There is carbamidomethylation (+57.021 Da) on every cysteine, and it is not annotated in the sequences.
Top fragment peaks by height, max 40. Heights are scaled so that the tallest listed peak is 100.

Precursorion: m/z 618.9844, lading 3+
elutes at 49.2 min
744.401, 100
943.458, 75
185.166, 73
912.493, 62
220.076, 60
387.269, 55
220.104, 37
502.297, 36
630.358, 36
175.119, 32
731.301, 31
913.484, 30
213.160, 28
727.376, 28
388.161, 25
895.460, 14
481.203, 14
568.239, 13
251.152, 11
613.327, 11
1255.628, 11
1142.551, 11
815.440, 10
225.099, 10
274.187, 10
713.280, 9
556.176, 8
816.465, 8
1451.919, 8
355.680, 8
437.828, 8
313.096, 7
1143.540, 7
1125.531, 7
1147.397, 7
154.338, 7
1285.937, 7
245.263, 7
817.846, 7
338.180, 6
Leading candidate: VLYSHLDDPANQDIVR (0.99)
Mods: none
Formula: C81H127N23O27
Precursor error: +2.3 ppm
Share of listed intensity explained: 71%
Bond coverage: 11 of 15
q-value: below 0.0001
Protein: Aconitate hydratase, mitochondrial (mAcon1, Q9VIE8)
Residues: 76-91
Protein's organism: Drosophila melanogaster
Assigned peaks:
175.12,y1
274.19,y2
387.27,y3
502.30,y4
630.36,y5
744.40,y6
815.44,y7
912.49,y8
1142.55,y10
1255.63,y11
213.16,b2
943.46,b8
613.33,y5-NH3
727.38,y6-NH3
895.46,y8-NH3
1125.53,y10-NH3
185.17,a2
225.10,internal-SH
251.15,internal-HL
338.18,internal-SHL
388.16,internal-YSH
481.20,internal-HLDD

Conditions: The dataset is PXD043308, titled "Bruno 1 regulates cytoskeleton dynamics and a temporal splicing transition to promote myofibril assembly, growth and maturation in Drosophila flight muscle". Organism of origin: Drosophila melanogaster. The sample: material: flight muscle. The sample was digested using trypsin. For these measurements the instrument was Q Exactive HF and fragmentation was done by HCD.